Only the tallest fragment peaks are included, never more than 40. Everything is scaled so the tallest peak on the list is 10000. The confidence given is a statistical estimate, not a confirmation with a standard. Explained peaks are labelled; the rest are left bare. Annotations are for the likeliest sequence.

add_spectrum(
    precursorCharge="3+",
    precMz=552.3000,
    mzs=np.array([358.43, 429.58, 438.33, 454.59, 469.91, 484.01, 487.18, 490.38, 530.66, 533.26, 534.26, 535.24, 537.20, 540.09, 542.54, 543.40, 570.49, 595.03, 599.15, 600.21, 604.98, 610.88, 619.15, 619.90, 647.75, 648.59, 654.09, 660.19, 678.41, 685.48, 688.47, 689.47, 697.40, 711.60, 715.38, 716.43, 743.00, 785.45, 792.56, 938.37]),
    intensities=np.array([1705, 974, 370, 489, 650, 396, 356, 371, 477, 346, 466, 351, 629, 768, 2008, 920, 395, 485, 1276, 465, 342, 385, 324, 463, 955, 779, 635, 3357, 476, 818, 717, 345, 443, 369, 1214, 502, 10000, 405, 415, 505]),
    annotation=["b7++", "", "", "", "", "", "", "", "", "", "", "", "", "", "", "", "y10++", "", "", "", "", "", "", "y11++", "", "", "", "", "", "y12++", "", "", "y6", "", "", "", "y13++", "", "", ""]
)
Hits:
- AVDMVVTELTNVVHK 0.99
Modifications: none
Error: +1.3 ppm
Matched intensity: 37%
Bonds covered: 6 of 14
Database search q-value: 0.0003

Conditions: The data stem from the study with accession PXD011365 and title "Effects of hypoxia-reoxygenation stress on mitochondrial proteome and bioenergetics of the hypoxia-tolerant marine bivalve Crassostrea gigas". Source organism: Magallana gigas. The protein sample was treated with trypsin for digestion. Fragment tolerance: 0.5 m/z.